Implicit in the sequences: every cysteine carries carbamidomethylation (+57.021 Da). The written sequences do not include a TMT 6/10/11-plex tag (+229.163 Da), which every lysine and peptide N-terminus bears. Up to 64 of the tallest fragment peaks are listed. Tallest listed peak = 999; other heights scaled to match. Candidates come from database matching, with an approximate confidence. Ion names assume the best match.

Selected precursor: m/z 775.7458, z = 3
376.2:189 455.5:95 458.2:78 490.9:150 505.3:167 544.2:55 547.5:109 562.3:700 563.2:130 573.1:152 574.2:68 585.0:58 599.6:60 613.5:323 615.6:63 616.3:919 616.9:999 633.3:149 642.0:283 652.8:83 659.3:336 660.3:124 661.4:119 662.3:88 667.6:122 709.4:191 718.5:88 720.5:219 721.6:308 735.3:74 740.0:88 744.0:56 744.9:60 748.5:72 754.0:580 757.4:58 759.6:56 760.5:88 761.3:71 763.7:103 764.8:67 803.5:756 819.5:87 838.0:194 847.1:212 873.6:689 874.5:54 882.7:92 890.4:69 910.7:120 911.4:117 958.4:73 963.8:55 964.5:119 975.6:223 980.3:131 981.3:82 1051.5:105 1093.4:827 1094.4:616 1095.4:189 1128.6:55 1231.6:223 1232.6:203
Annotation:
mz,ion
376.2,y1
505.3,y2
562.3,y3
633.3,y4
720.5,y5
819.5,y6
890.4,y7
735.3,b4
964.5,b6
1051.5,b7
718.5,b11++
754.0,b12++
803.5,b13++
847.1,b14++
882.7,b15++
911.4,b16++
975.6,b17++
544.2,y3-H2O
616.3,y4-NH3
652.8,b10-H2O++
709.4,b11-H2O++
744.9,b12-H2O++
838.0,b14-H2O++
873.6,b15-H2O++
563.2,y3 iso1
Proposed sequence: NIMM(+15.99)TQSPSSLAVSAGEK (55%); alternatively NIM(+15.99)MTQSPSSLAVSAGEK (40%)
Same sequence; the site is what is uncertain.
Source protein: Immunoglobulin kappa chain variable 8-27 (Igkv8-27, A0A0G2JF28); Protein positions: 21-38; Organism: Mus musculus; Precursor neutral mass: 2324.216 Da

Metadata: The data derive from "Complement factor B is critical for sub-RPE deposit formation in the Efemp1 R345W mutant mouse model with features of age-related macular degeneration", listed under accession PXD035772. The specimen is from Mus musculus. Protein digestion was performed with trypsin. The measurements used Orbitrap Fusion Lumos as the mass spectrometer and CID for fragmentation. Expect fragment mass errors of up to 0.5 m/z.